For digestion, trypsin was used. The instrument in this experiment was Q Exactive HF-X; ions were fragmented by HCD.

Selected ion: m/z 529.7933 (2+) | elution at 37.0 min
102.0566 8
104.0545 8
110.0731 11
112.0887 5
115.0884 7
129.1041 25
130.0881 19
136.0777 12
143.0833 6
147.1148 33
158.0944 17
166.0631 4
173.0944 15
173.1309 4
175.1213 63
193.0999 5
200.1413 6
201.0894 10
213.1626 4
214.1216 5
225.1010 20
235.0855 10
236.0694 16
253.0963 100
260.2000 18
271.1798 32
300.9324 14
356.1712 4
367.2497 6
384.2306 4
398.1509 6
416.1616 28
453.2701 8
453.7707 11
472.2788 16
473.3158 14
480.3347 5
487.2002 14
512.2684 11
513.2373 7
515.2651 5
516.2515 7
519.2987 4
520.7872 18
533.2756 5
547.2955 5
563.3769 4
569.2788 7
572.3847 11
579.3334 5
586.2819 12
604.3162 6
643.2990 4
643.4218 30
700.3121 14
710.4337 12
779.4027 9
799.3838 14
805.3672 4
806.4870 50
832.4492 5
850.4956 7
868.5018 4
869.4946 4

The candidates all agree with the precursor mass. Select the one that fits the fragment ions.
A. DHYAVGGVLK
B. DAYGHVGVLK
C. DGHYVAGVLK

Best fit: A
Per candidate, the matched b and y ions number 12 for A, 5 for B and 5 for C.

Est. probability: 99%
Peak assignments:
110.0731 imm H
129.1041 y1-H2O
130.0881 y1-NH3
136.0777 imm Y
147.1148 y1
213.1626 VL internal
214.1216 VGG internal
225.1010 a2
235.0855 b2-H2O
253.0963 b2
260.2000 y2
398.1509 b3-H2O
416.1616 b3
472.2788 y9^2+
473.3158 y5
487.2002 b4
520.7872 prec-H2O^2+
572.3847 y6
643.4218 y7
700.3121 b7
799.3838 b8
806.4870 y8